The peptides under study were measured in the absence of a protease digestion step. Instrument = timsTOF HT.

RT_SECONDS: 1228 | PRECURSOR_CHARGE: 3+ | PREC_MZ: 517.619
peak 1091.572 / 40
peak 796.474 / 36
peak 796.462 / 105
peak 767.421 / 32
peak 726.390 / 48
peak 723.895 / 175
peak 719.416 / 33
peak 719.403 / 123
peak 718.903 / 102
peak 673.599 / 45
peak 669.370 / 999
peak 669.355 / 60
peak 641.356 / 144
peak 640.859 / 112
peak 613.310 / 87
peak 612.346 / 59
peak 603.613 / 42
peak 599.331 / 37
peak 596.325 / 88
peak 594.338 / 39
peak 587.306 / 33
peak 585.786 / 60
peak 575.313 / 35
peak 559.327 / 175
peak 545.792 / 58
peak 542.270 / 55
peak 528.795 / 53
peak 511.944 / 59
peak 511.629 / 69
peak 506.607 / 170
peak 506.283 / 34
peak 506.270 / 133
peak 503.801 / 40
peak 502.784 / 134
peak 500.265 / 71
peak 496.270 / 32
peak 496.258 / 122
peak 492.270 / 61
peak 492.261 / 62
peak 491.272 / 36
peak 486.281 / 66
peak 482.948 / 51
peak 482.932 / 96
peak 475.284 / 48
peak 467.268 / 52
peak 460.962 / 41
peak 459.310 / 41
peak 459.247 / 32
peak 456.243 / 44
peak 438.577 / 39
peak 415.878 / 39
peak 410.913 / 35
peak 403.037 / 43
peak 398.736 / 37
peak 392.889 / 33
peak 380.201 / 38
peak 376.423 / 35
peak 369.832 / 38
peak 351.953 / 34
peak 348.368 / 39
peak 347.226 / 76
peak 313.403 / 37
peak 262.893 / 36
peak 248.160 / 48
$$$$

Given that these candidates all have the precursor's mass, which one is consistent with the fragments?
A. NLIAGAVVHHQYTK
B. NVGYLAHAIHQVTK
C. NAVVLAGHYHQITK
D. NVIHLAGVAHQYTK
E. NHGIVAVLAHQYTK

B, peptide NVGYLAHAIHQVTK. Matching b and y ions: 3 for A, 12 for B, 3 for C, 3 for D and 2 for E.

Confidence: 0.99
Assignments:
y12++	669.37
y10++	559.33
y11++ M+1	641.36
y9++	502.78
y13++ M+1	719.40
y11++	640.86
y7	796.46
y13++	718.90
y3	347.23
y5	612.35
prec-NH3+++	511.94
y8++	467.27
y2	248.16
y4	475.28
y5-H2O	594.34
y7++	398.74
int HAIH	459.25